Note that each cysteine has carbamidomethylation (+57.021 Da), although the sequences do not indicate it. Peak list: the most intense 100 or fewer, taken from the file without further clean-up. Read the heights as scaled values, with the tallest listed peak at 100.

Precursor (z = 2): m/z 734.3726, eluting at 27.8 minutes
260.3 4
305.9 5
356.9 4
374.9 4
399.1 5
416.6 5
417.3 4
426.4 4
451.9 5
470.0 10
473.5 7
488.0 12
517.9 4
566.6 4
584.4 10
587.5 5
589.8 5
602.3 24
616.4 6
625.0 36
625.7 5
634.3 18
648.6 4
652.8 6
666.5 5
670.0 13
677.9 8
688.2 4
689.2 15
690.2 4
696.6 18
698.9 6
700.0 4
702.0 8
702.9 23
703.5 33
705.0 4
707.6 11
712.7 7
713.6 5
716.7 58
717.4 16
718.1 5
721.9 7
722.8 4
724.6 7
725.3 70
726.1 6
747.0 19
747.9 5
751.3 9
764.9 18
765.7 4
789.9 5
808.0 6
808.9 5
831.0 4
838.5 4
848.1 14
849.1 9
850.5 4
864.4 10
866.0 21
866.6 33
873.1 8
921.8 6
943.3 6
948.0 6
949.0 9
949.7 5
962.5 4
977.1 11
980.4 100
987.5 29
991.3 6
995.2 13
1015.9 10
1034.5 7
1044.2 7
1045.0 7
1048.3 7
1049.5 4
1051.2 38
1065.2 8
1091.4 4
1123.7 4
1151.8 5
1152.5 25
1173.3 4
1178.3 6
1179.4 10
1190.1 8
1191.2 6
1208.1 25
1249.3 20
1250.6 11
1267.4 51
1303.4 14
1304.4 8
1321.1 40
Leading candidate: SLDTANYTENVLK (99%)
Calculated mass: 1466.7253 Da | Error: +3.6 ppm | Matched intensity: 39% | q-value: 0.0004 | Source protein: Oligopeptide transport system substrate-binding protein (C8U37_11057, A0A2T5IJY6) | Observed mass: 1466.731 Da | Residues the ladder does not order: S1-L2, N10-K13
Fragment ions: 399.1 [b4-18], 470.0 [b5-18], 488.0 [b5], 602.3 [y5], 634.3 [y11^2], 703.5 [y6], 725.3 [precursor-18^2], 848.1 [b8-18], 849.1 [b8-18 13C], 866.6 [y7], 980.4 [y8], 995.2 [b9], 1034.5 [y9-17], 1051.2 [y9], 1091.4 [b10-18], 1152.5 [y10], 1267.4 [y11], 1303.4 [b12-18], 1304.4 [b12-18 13C]

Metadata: The sample originates from Trichococcus patagoniensis. Sample details: strain: DSM 18806T; material: cells; treatment: growth at 0 °C; extract: French press lysate, in-gel tryptic digest; fraction: gel slice b. Digestion was done with trypsin. Fragmentation was carried out by CID, with LTQ Orbitrap as the instrument. Fragment tolerance: 0.5 m/z.